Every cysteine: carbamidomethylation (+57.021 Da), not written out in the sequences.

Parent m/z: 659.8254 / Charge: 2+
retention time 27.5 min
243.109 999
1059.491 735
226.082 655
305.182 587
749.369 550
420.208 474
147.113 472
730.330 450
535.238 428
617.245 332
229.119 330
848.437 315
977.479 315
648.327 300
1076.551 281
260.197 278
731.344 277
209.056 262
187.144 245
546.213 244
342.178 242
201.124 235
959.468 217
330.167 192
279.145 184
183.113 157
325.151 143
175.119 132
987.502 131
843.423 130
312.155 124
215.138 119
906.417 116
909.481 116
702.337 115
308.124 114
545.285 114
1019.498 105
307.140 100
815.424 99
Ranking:
  NQVEVTLDDGTK, probability 0.99
Molecular formula: C54H91N15O23 | Mass error: -3.8 ppm | Bond coverage: 9 of 11 | Protein: Glutathione reductase (MMYC01_201999, A0A175WHE1) | Protein positions: 125-136 | Organism: Madurella mycetomatis | Measured neutral mass: 1317.636 Da | Order taken from the database: N1-Q2, G10-T11
Fragment ions:
| m/z | ion |
|---|---|
| 243.109 | b2+ |
| 226.082 | b2-NH3+ |
| 305.182 | y3+ |
| 749.369 | y7+ |
| 420.208 | y4+ |
| 147.113 | y1+ |
| 535.238 | y5+ |
| 229.119 | internal-VE |
| 848.437 | y8+ |
| 977.479 | y9+ |
| 648.327 | y6+ |
| 1076.551 | y10+ |
| 187.144 | internal-TL-CO |
| 342.178 | b3+ |
| 201.124 | internal-VT |
| 959.468 | y9-H2O+ |
| 330.167 | internal-EVT |
| 183.113 | internal-VT-H2O |
| 325.151 | b3-NH3+ |
| 312.155 | internal-EVT-H2O |
| 215.138 | internal-TL |

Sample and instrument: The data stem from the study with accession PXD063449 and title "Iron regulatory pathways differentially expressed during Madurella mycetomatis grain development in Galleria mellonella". The sample originates from Madurella mycetomatis. Experimental condition: strain: MM55; material: mycelia; treatment: iron limitation; time: 7 days; medium: iron-deplete yeast nitrogen base with glucose and glutamine, pH 6.5; extract: SDS lysate, FASP tryptic digest. Enzyme used for proteolysis: trypsin. Instrument = Q Exactive; fragmentation = HCD.